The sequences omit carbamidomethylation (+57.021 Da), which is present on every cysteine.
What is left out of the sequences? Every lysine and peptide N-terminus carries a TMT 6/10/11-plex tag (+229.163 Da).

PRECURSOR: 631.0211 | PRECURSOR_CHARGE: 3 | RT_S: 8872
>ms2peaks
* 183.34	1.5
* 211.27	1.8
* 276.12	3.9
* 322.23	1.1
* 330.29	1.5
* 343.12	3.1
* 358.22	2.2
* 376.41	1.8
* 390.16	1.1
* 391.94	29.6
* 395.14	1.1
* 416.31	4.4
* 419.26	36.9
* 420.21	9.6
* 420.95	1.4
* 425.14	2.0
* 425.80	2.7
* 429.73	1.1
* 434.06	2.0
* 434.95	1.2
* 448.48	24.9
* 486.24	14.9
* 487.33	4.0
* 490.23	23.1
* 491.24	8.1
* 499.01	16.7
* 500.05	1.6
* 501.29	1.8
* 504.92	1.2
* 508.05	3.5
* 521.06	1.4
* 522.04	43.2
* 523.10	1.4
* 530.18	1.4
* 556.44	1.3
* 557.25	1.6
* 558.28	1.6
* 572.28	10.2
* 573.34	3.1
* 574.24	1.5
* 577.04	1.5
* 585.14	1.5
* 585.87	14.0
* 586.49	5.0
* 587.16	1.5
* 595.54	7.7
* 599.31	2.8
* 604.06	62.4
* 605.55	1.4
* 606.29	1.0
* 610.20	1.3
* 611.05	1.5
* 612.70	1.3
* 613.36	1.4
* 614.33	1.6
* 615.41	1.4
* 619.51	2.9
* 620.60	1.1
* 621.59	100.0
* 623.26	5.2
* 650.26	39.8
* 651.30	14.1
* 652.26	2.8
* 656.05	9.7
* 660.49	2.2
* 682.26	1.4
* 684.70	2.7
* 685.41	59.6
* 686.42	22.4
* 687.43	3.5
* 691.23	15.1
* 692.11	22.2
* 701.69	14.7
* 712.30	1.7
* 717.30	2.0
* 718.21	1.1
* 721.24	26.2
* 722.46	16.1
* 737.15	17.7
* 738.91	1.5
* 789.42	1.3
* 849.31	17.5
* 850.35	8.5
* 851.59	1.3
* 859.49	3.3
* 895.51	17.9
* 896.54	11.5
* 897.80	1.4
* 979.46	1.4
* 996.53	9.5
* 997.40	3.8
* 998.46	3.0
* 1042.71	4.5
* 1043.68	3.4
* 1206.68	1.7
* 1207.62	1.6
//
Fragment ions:
b5 2+: 343.12
b6 2+: 391.94
y3: 419.26
y3 M+1: 420.21
y7 2+: 425.14
b7 2+: 448.48
y4: 490.23
y4 M+1: 491.24
y8 2+: 499.01
b8 2+: 522.04
b4: 572.28
b4 M+1: 573.34
b9 2+: 585.87
y10 2+: 604.06
b10 2+: 621.59
y5: 650.26
y5 M+1: 651.30
y11 2+: 660.49
b5: 685.41
b5 M+1: 686.42
b11 2+: 701.69
y6: 721.24
b12 2+: 737.15
y7: 849.31
y7 M+1: 850.35
b7: 895.51
b7 M+1: 896.54
y8: 996.53
y8 M+1: 997.40
b8: 1042.71
b8 M+1: 1043.68
Best candidate: ASLALPLFQACAPFR
Estimated confidence: almost certain, 99%
Other possibilities: none found
Modified residues: only the fixed ones
Elemental formula: C85[13C]4H140N21[15N]O21S
Backbone bonds with an ion: 9 of 14
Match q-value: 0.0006
Taxon: Paratrimastix pyriformis
Termini: one end was not made by the enzyme

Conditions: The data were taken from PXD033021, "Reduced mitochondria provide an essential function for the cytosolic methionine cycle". The material is from Paratrimastix pyriformis. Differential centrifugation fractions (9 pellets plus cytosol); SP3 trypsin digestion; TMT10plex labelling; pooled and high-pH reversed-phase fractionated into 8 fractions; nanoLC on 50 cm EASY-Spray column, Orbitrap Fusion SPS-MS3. Recorded for this sample: material: cells; tmt channels: differential centrifugation subcellular fractions (LOPIT). Digestion protease: trypsin. Fragmentation was carried out by CID, with Orbitrap Fusion as the instrument. The fragment scans are low resolution (about ±0.5 m/z).